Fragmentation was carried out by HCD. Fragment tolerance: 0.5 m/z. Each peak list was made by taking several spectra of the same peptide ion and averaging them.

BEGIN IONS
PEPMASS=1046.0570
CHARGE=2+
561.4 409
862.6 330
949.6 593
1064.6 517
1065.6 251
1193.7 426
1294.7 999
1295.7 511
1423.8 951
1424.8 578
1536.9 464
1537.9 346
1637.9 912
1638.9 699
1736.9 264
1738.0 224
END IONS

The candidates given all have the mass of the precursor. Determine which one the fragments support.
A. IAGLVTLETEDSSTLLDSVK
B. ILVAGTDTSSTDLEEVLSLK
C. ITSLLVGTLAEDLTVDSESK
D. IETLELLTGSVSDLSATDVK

A; IAGLVTLETEDSSTLLDSVK.

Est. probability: 0.99
Labelled peaks:
y5	561.4
y8	862.6
y9	949.6
y10	1064.6
y10 isotope	1065.6
y11	1193.7
y12	1294.7
y12 isotope	1295.7
y13	1423.8
y13 isotope	1424.8
y14	1536.9
y14 isotope	1537.9
y15	1637.9
y15 isotope	1638.9
y16	1736.9
y16 isotope	1738.0